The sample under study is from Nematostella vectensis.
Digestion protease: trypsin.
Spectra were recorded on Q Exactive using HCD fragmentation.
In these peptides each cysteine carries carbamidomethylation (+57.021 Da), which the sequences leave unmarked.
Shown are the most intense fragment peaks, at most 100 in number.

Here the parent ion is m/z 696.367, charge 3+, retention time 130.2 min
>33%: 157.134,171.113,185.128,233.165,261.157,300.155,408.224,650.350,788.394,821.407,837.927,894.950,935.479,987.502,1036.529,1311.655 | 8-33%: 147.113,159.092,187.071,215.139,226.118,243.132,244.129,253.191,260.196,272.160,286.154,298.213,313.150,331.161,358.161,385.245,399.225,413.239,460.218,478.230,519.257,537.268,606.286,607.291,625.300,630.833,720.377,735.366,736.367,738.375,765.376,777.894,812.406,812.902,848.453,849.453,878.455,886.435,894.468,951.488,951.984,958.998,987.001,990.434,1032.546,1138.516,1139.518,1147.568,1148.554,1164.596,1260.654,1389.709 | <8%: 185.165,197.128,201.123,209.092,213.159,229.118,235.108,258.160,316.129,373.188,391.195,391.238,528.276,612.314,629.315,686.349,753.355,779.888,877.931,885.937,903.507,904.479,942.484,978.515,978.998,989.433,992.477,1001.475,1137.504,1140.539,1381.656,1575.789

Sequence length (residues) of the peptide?
The peptide has 17 residues.

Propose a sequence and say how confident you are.
LGEIVWELDEVRQEMLK
Probability: 99%

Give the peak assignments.
147.113 y1; 159.092 imm W; 171.113 b2; 260.196 y2; 272.160 a3; 300.155 b3; 358.161 internal ELD; 385.245 a4; 391.238 y3; 399.225 internal GEIV; 413.239 b4; 630.833 y10++; 686.349 y11-H2O++; 720.377 b12++; 779.888 y12-NH3++; 788.394 y12++; 837.927 y13++; 894.468 y14++; 903.507 y7; 958.998 y15++; 978.998 y16-NH3++; 987.502 y16++; 1032.546 y8; 1147.568 y9; 1260.654 y10; 1389.709 y11; 1575.789 y12
Looks chimeric with: LAIFSDKFQTGLDLEFNK/3 at m/z 696.03, with 185.128 b2; 261.157 y2; 298.213 b3; 408.224 y3; 537.268 y4; 650.350 y5; 765.376 y6; 878.455 y7; 935.479 y8; 1036.529 y9; 1311.655 y11